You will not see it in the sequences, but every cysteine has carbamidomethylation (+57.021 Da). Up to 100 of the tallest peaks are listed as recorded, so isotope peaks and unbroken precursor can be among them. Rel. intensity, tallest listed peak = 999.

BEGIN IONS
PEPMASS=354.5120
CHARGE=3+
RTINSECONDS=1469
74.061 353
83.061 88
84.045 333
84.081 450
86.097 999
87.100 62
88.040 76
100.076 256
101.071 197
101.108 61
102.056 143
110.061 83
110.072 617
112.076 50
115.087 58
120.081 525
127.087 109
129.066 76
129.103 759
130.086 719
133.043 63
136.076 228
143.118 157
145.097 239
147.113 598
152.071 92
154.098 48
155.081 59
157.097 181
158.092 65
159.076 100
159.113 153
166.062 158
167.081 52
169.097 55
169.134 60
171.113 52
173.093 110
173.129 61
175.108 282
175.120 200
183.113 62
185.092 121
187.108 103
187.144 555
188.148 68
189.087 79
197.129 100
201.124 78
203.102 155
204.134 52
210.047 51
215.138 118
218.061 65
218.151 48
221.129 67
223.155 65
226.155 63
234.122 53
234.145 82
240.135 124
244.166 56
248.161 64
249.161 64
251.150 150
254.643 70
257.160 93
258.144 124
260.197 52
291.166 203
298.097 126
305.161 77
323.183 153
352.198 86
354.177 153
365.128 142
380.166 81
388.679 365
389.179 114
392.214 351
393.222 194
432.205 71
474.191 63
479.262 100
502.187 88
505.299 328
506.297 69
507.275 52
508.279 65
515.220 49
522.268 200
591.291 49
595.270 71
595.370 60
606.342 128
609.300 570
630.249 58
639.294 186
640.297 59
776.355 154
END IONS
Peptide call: ATIHCGFQK
Conf.: near certain, 98%
Elemental formula: C46H72N14O13S; Calculated monoisotopic mass: 1060.5124 Da; Precursor mass error: +1.7 ppm; Explained intensity: 48%; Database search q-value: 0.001; Organism: Caenorhabditis elegans; Observed mass: 1060.514 Da
Peak identities: [(147.113, "y1+ +K"), (74.061, "y1++"), (479.262, "y4+ +GFQ"), (240.135, "y4++"), (639.294, "y5+ +C"), (776.355, "y6+ +H"), (388.679, "y6++"), (173.093, "b2+ +AT"), (129.103, "y1-H2O+"), (130.086, "y1-NH3+"), (257.160, "y2-H2O+"), (258.144, "y2-NH3+"), (380.166, "y6-NH3++"), (155.081, "b2-H2O+"), (145.097, "a2+"), (352.198, "int(TIH)"), (365.128, "int(CGF)"), (502.187, "int(HCGF)"), (84.045, "imm Q-NH3"), (84.081, "imm K-NH3"), (86.097, "imm L/I"), (101.071, "imm Q"), (101.108, "imm K"), (110.072, "imm H"), (120.081, "imm F"), (133.043, "imm C(cam)"), (87.100, "imm L/I isotope"), (389.179, "y6++ isotope"), (640.297, "y5+ isotope")]

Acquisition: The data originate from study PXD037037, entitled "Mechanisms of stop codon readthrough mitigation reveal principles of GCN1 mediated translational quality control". Species in the dataset: Caenorhabditis elegans and Homo sapiens. Digestion protease: trypsin. Acquisition details: instrument Q Exactive HF, fragmentation HCD.